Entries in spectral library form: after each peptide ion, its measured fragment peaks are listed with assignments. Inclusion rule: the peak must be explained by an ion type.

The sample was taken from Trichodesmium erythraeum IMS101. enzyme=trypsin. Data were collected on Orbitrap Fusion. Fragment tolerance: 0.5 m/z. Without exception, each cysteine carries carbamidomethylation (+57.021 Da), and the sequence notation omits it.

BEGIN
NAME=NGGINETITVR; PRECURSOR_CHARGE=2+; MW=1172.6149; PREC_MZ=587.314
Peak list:
155.1: 4 (b(2)-NH3)
172.0: 31 (b(2))
175.1: 17 (y(1))
201.1: 10 (a(3))
211.1: 2 (b(3)-H2O)
212.1: 7 (b(3)-NH3)
229.1: 44 (b(3))
274.2: 5 (y(2))
314.1: 5 (a(4))
342.1: 3 (b(4))
358.2: 5 (y(3)-NH3)
375.2: 13 (y(3))
376.2: 3 (y(3) iso1)
417.2: 9 (y(7)(2+))
488.3: 14 (y(4))
489.3: 2 (y(4) iso1)
571.3: 2 (y(5)-H2O)
589.3: 38 (y(5))
590.3: 8 (y(5) iso1)
700.3: 6 (y(6)-H2O)
718.4: 30 (y(6))
719.3: 8 (y(6) iso1)
815.3: 14 (y(7)-NH3)
816.4: 5 (y(7)-NH3 iso1)
832.4: 100 (y(7))
833.4: 35 (y(7) iso1)
945.4: 10 (y(8))
946.5: 6 (y(8) iso1)
1002.5: 13 (y(9))
1003.5: 5 (y(9) iso1)
1059.5: 4 (y(10))
END
Certainty: confident, 99%

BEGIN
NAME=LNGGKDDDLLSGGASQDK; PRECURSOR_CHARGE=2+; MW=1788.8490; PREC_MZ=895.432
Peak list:
262.1: 30 (y(2))
442.3: 23 (a(5))
477.3: 37 (y(4))
548.3: 22 (y(5))
700.2: 23 (b(7))
749.3: 100 (y(8))
781.8: 33 (y(16)(2+))
862.3: 39 (y(9))
975.5: 27 (y(10))
1205.5: 25 (y(12))
END
Certainty: confident, 98%

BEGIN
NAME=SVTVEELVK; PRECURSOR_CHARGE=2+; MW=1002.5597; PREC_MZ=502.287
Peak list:
147.0: 10 (y(1))
159.1: 100 (a(2))
187.1: 17 (b(2))
229.1: 5 (y(2)-NH3)
246.1: 8 (y(2))
270.1: 5 (b(3)-H2O)
288.1: 3 (b(3))
341.2: 3 (y(3)-H2O)
359.2: 8 (y(3))
360.1: 3 (y(3) iso1)
470.2: 5 (y(4)-H2O)
471.2: 6 (y(4)-NH3)
599.2: 5 (y(5)-H2O)
617.3: 28 (y(5))
618.3: 8 (y(5) iso1)
627.2: 3 (b(6)-H2O)
716.3: 12 (y(6))
717.4: 7 (y(6) iso1)
817.4: 54 (y(7))
818.4: 22 (y(7) iso1)
END
Certainty: confident, 99%